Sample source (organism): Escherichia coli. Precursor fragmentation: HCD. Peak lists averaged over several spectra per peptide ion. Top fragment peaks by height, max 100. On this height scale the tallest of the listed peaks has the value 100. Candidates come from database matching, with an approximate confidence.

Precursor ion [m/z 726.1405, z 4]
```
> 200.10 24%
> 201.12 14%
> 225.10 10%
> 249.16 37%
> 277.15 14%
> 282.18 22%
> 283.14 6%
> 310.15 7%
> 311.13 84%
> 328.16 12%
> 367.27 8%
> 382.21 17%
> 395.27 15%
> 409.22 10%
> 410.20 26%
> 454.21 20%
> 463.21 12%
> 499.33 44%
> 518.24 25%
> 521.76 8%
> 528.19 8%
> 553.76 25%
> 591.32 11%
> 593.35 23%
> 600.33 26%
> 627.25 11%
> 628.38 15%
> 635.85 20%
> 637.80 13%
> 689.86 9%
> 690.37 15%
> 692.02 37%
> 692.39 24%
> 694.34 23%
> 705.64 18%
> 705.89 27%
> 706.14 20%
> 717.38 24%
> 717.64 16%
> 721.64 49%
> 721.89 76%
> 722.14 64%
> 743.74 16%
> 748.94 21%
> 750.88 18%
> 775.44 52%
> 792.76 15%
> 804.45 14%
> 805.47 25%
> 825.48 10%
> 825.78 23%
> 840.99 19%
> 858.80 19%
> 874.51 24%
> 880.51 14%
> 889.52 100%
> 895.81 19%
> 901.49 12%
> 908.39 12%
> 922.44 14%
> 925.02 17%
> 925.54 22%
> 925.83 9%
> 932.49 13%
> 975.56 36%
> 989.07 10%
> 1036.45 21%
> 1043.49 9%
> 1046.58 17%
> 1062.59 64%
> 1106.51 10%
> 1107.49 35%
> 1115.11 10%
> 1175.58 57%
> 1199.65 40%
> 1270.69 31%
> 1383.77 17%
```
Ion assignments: y4 at 499.33, y5 +E at 628.38, y6 +F at 775.44, y7 +V at 874.51, y8 +T at 975.56, y9 +S at 1062.59, y10 +H at 1199.65, y10(2+) at 600.33, y11 +A at 1270.69, y11(2+) at 635.85, y12 +I at 1383.77, y12(2+) at 692.39, y13(2+) +I at 748.94, y14(2+) +L at 805.47, y15(2+) +A at 840.99, y16(2+) +P at 889.52, y16(3+) at 593.35, y18(2+) +QA at 989.07, y19(2+) +D at 1046.58, y20(2+) +H at 1115.11, y20(3+) at 743.74, y21(3+) +M[Oxidation] at 792.76, y22(3+) +V at 825.78, y23(3+) +V at 858.80, y24(3+) +Q at 901.49, b2 +QA at 200.10, b3 +Q at 328.16, b8(2+) at 463.21, y10-H2O(2+) at 591.32, y16-H2O(2+) at 880.51, b3-H2O at 310.15, b3-NH3 at 311.13, b4-H2O at 409.22, b4-NH3 at 410.20, b8-NH3 at 908.39, b8-H2O(2+) at 454.21, b9-NH3 at 1036.45, b9-H2O(2+) at 518.24, b10-H2O at 1106.51, b10-NH3 at 1107.49, b10-H2O(2+) at 553.76, b12-H2O(2+) at 637.80, b13-H2O(2+) at 694.34, b14-H2O(2+) at 750.88, precursor-H2O(4+) at 721.64, precursor-NH3(4+) at 721.89, int. TV at 201.12, int. HS at 225.10, int. PAL at 282.18, int. PALI at 395.27, int. M[Oxidation]HDQ at 528.19, precursor-NH3(4+)+i at 722.14
Sequence: QAQVVM[Oxidation]HDQAPALIIAHSTVFEPVRK
Estimated confidence: 0.99
Mods: oxidation on M6; Chemical formula: C129H209N37O37S; Matched intensity: 75%; Protein: Dipeptide-binding protein (dppA, P23847); Taxon: Escherichia coli; Order not fixed by the main ion series: Q1-A2, Q9-A10, P23-K26